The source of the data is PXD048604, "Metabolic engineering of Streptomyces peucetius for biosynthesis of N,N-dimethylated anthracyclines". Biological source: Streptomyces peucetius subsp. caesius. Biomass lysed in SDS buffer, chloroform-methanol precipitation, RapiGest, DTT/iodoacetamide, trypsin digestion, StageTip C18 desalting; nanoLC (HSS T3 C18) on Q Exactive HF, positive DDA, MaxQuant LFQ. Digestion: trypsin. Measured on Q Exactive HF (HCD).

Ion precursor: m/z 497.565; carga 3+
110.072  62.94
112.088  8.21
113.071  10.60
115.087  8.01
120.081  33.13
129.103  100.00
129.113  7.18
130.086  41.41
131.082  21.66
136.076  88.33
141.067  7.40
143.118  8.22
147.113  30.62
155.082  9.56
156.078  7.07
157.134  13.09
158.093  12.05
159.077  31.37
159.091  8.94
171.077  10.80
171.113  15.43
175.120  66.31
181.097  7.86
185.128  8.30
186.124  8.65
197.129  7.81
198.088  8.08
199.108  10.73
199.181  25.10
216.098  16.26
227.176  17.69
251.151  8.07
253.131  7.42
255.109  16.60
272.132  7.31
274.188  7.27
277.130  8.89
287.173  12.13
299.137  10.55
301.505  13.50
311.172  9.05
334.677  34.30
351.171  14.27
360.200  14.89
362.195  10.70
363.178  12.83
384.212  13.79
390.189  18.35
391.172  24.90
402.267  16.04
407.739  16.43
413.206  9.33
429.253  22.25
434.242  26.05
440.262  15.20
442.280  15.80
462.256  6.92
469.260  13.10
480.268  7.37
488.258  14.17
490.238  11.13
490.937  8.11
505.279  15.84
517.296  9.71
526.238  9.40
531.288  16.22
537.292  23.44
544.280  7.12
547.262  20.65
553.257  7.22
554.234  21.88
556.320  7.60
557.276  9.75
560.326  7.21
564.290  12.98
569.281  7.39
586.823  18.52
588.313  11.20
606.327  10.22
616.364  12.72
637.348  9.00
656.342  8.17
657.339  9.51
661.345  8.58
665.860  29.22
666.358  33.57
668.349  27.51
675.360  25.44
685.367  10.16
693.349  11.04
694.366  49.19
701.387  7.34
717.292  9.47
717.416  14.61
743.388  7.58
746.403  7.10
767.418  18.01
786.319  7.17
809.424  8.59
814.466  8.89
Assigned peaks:
m/z 110.072: immonium H
m/z 120.081: immonium F
m/z 129.103: y1-H2O
m/z 130.086: y1-NH3
m/z 136.076: immonium Y
m/z 147.113: y1
m/z 253.131: b3-H2O
m/z 277.130: b5-H2O++
m/z 287.173: y3-CH4SO
m/z 351.171: y3
m/z 390.189: b4-H2O
m/z 391.172: b4-NH3
m/z 434.242: y4-CH4SO
m/z 505.279: y5-CH4SO
m/z 553.257: b5-H2O
m/z 554.234: b5-NH3
m/z 569.281: y5
m/z 606.327: y6-CH4SO
m/z 717.292: b6-NH3
Match: QAAHYYSTAFGM(+15.99)K (strong, 90%)
Formula: C67H95N17O20S
Intensity explained: 32%
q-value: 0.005
Protein match: 4-hydroxyphenylpyruvate dioxygenase (hppD, A0ABY6I8Q6)
Residues: 35-47
Organism: Streptomyces peucetius
Neutral mass: 1489.673 Da